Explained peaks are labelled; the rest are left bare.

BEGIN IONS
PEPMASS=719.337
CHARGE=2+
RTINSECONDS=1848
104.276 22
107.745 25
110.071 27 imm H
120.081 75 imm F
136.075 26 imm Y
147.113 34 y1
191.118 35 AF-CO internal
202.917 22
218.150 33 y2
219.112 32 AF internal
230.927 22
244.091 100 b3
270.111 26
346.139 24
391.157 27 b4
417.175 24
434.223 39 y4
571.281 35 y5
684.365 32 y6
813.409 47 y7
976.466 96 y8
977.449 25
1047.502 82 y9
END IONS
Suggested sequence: GDAFAYEIHSEAK
Reliability: near certain, 99%
Chemical formula: C64H92N16O22; Protein match: Uncharacterized protein (ASPBRDRAFT_119451, A0A1L9USW0); Protein positions: 669-681; Observed mass: 1436.659 Da; Order not fixed by the main ion series: G1-A3, S10-E11

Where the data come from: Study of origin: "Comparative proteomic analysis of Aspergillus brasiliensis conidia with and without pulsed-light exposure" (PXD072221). The sample was prepared from Aspergillus brasiliensis CBS 101740. Sample details: strain: CBS 101740; material: conidia; treatment: untreated control; dose: 0 J/cm2. Protease: trypsin. What were the spectra measured on? Q Exactive HF.